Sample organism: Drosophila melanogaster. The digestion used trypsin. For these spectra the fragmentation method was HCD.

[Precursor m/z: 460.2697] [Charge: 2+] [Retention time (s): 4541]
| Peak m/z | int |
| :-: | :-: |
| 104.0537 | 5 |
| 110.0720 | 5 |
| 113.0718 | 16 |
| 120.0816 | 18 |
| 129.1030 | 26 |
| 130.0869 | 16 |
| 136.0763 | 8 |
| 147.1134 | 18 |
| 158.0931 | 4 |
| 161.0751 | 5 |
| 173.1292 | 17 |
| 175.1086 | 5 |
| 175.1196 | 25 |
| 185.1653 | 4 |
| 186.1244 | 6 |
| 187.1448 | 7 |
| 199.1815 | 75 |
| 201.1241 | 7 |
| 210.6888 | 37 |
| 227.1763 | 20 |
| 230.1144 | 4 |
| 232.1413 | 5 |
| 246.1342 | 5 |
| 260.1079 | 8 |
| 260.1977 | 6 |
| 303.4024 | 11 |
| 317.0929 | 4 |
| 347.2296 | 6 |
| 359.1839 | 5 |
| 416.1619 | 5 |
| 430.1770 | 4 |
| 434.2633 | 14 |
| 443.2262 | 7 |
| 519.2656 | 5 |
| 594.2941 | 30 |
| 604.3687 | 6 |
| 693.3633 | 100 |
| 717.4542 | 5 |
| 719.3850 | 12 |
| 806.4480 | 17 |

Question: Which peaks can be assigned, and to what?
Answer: 147.1134 y1+ +K, 260.1977 y2+ +L, 347.2296 y3+ +S, 434.2633 y4+ +S, 594.2941 y5+ +C(cam), 693.3633 y6+ +V, 806.4480 y7+ +I, 227.1763 b2+ +LI, 129.1030 y1-H2O+, 130.0869 y1-NH3+, 199.1815 a2+, 173.1292 SL-CO internal, 201.1241 SL internal, 260.1079 VC(cam) internal

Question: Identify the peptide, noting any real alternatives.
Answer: LIVC(cam)SSLK, probability 0.99

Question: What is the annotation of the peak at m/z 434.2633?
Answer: The ion y4+ accounts for m/z 434.2633: the last 4 residues (SSLK), charge 1+.

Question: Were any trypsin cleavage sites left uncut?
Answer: No site was missed.

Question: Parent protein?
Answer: AT20781p (CG9147, Q8T427), residues 73 to 80 (shared; other genes: 1).

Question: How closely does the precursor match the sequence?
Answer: Theoretical m/z = 460.2677, thus error = +4.4 ppm.